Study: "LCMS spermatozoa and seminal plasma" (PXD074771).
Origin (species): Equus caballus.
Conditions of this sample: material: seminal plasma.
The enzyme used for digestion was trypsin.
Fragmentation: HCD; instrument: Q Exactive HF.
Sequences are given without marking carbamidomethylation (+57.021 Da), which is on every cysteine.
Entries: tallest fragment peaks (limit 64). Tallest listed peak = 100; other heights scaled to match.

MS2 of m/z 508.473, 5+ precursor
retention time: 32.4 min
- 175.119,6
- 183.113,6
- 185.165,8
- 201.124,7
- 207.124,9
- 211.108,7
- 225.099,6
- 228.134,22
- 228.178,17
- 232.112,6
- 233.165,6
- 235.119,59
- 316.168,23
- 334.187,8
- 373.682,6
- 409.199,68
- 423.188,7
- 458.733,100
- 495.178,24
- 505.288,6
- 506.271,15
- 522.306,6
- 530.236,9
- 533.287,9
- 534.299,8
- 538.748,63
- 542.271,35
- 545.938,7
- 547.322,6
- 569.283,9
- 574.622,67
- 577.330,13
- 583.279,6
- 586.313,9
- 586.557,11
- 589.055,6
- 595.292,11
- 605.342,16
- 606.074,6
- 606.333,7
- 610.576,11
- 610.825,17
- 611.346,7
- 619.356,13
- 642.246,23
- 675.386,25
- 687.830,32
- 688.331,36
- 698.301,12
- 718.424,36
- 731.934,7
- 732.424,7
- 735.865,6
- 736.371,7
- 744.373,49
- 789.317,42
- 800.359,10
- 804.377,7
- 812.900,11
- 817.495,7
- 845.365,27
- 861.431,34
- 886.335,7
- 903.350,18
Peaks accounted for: 175.12 y1 +R, 316.17 y5(2+), 373.68 y6(2+) +D, 409.20 y7(2+) +A, 458.73 y8(2+) +V, 538.75 y9(2+) +C, 595.29 y10(2+) +L, 687.83 y12(2+) +GQ, 744.37 y13(2+) +L, 812.90 y14(2+) +H, 542.27 y14(3+), 861.43 y15(2+) +P, 574.62 y15(3+), 334.19 b3 +VPH, 534.30 b5 +SL, 605.34 b6 +A, 718.42 b7 +L, 817.50 b8 +V, 675.39 b13(2+), 731.93 b14(2+) +L, 800.36 y7-NH3, 530.24 y9-NH3(2+), 735.87 y13-NH3(2+), 183.11 SL-H2O internal, 201.12 SL internal, 207.12 PH-CO internal, 225.10 HS internal, 235.12 PH internal, 506.27 PHSLA internal, 533.29 PHLGQ internal, 619.36 PHSLAL internal, 688.33 y12(2+) M+1, 736.37 y13-NH3(2+) M+1
Shortlist:
1. VPHSLALVPHLGQLCVADRENGR: 99%
Modified residues: only the fixed ones
Chemical formula: C109H180N36O32S
Theoretical neutral mass: 2537.3285 Da
Matched intensity: 69%
Backbone bonds with an ion: 15 of 22
Order not shown by the fragments: V1-H3, S4-L5, G12-Q13, R19-G22